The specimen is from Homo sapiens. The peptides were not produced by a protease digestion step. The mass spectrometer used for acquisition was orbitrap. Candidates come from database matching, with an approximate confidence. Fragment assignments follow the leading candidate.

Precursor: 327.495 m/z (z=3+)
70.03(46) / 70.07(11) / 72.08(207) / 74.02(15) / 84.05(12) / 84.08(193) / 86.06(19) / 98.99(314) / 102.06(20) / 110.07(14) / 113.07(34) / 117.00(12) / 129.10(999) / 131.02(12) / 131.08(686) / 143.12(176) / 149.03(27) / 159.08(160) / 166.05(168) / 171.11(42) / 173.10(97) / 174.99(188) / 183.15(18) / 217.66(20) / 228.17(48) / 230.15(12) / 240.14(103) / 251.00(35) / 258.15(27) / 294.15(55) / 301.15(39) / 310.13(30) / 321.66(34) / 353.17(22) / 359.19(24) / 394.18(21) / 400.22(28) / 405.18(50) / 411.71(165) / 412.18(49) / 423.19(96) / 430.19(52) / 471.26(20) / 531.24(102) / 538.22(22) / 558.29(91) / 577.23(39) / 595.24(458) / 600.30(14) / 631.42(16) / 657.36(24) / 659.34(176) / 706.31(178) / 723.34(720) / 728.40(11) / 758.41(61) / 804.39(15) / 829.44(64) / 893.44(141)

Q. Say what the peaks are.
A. 166.05 (y1); 294.15 (y2); 423.19 (y3); 538.22 (y4); 595.24 (y5); 723.34 (y6); 411.71 (y7++); 893.44 (y8); 159.08 (b2); 258.15 (b3); 558.29 (b6); 359.19 (y3-CH4SO); 405.18 (y3-H2O); 531.24 (y5-CH4SO); 577.23 (y5-H2O); 659.34 (y6-CH4SO); 706.31 (y6-NH3); 353.17 (y6-H2O++); 758.41 (y7-CH4SO); 804.39 (y7-H2O); 829.44 (y8-CH4SO); 240.14 (b3-H2O); 131.08 (a2); 230.15 (a3); 143.12 (int AV-CO); 171.11 (int AV); 228.17 (int VK); 301.15 (int KGD); 400.22 (int VKGD); 430.19 (int KGDE); 72.08 (imm(V)); 84.05 (imm(E-H2O)); 84.08 (imm(K-NH3)); 102.06 (imm(E))

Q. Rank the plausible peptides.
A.
* SAVKGDEKM[+15.9949] (99%)

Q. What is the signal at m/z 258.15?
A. mz=258.15; ion=b3; description=the first 3 residues (SAV), charge 1+

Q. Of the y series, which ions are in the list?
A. y1, y2, y3, y4, y5, y6, y7 and y8.